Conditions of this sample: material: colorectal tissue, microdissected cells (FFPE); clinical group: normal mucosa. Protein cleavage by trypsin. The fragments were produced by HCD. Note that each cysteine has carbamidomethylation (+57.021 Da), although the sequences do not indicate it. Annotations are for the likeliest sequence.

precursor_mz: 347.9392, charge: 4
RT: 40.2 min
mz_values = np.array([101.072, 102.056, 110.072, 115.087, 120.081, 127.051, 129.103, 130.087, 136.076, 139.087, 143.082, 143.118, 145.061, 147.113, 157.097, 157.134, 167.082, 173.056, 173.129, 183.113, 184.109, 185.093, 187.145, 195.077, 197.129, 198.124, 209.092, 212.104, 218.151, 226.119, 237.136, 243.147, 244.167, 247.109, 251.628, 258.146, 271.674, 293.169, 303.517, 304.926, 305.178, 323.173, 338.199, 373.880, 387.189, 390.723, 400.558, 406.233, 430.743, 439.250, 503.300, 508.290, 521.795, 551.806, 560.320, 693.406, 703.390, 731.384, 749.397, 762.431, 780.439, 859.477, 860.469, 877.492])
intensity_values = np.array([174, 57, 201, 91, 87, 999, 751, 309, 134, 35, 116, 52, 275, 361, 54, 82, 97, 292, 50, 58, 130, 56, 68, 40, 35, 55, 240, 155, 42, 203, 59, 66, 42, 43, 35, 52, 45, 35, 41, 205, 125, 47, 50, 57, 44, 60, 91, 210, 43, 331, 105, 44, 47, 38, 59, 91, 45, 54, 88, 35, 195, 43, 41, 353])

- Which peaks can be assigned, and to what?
  147.113 -> y1 | 693.406 -> y6 | 780.439 -> y7 | 390.723 -> y7^2+ | 877.492 -> y8 | 439.250 -> y8^2+ | 293.169 -> y8^3+ | 503.300 -> y9^2+ | 560.320 -> y10^2+ | 373.880 -> y10^3+ | 406.233 -> y11^3+ | 304.926 -> y11^4+ | 173.056 -> b2 | 129.103 -> y1-H2O | 130.087 -> y1-NH3 | 338.199 -> y6-H2O^2+ | 762.431 -> y7-H2O | 859.477 -> y8-H2O | 860.469 -> y8-NH3 | 551.806 -> y10-NH3^2+ | 145.061 -> a2 | 120.081 -> imm. F | 305.178 -> y11^4+ 13C

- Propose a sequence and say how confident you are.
  GDPNKPSGFRSVK
Probability correct: 99%